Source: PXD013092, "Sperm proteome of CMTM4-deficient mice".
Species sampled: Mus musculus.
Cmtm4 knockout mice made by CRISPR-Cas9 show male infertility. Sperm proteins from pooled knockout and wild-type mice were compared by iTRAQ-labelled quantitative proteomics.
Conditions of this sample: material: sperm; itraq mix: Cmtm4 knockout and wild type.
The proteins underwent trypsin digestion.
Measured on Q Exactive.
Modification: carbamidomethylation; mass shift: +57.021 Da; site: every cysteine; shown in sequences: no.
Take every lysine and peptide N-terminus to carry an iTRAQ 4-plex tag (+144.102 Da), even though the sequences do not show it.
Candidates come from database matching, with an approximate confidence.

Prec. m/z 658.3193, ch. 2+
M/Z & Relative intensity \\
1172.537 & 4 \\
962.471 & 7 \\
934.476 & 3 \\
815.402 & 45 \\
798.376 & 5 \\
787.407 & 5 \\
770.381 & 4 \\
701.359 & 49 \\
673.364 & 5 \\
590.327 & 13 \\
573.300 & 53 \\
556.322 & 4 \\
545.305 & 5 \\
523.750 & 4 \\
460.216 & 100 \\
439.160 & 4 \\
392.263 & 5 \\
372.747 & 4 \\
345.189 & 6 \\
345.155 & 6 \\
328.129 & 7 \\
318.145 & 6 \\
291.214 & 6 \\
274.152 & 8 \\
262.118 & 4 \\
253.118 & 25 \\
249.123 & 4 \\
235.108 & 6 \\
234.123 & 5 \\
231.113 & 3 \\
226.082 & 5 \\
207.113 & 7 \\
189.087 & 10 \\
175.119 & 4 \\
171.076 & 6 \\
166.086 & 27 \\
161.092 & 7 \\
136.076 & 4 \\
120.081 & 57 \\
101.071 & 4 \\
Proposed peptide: EADIQNFTSF
How sure: 99%
Lower-ranked matches: none
Calculated mass: 1314.6214 Da
Precursor error: +2.0 ppm
Matched intensity: 84%
From protein: Enoyl-CoA delta isomerase 1, mitochondrial (Eci1, P42125)
Location: 258-267
Protein's organism: Mus musculus
Neutral mass: 1314.624 Da
Termini: one end was not made by the enzyme
Fragment annotation: 166.086 -> y1, 253.118 -> y2, 274.152 -> b1, 345.189 -> b2, 460.216 -> b3, 573.300 -> b4, 701.359 -> b5, 815.402 -> b6, 962.471 -> b7, 235.108 -> y2-H2O, 798.376 -> b6-NH3, 545.305 -> a4, 673.364 -> a5, 787.407 -> a6, 934.476 -> a7, 161.092 -> internal TS-CO, 171.076 -> internal TS-H2O, 189.087 -> internal TS, 231.113 -> internal FT-H2O, 234.123 -> internal NF-CO, 249.123 -> internal FT, 262.118 -> internal NF, 101.071 -> immonium Q, 120.081 -> immonium F